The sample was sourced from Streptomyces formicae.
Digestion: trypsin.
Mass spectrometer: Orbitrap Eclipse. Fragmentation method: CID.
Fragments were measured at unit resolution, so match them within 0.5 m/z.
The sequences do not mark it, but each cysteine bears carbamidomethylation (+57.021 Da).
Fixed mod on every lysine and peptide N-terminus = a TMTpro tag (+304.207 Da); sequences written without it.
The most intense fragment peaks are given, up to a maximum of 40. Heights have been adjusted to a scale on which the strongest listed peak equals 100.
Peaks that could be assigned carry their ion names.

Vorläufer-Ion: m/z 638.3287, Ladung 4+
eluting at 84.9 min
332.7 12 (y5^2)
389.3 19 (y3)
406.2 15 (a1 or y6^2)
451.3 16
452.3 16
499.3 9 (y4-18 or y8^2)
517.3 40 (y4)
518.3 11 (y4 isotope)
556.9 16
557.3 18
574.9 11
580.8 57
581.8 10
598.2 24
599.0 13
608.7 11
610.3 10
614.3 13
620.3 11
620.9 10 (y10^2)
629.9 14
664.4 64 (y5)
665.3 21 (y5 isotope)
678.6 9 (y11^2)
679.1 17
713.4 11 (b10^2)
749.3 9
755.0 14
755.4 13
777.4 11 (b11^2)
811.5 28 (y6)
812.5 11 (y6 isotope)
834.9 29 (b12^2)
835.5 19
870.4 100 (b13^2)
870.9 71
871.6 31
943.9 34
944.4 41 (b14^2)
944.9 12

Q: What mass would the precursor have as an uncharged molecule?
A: M = (m/z − 1.00728) × 4 = 2549.286 Da.

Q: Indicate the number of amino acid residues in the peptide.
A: Residue count: 19.

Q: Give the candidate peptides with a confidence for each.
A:
- EGLNQHVLDNEDAFFQTLR	0.99